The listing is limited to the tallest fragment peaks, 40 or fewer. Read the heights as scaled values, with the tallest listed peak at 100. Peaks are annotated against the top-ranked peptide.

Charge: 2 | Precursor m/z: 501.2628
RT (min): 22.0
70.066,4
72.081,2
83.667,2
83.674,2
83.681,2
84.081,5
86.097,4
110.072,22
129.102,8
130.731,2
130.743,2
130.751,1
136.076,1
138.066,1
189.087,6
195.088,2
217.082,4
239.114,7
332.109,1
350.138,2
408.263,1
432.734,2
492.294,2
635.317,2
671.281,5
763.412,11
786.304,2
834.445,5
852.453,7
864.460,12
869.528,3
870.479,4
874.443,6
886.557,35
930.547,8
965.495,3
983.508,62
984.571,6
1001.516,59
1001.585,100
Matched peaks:
mz,ion
72.081,V immonium
84.081,K-NH3 immonium
110.072,H immonium
239.114,b2
432.734,y7^2
635.317,y5
763.412,y6
864.460,y7
1001.516,prec
Assignment: HTKERVTM, probability 0.99
Monoisotopic mass: 1000.5124 Da
Precursor error: -1.3 ppm
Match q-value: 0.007
Protein: Serine/threonine-protein kinase 38 (STK38, Q15208)
Organism: Homo sapiens
Measured neutral mass: 1000.511 Da
Order not fixed by the main ion series: E4-M8

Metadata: The sample was obtained from Homo sapiens. Sample details: material: lung tumor tissue; clinical group: non-small cell lung carcinoma; extract: MHC class I immunoprecipitation (W6/32), eluted peptides. These are peptides measured without any protease digest. The mass spectrometer was orbitrap.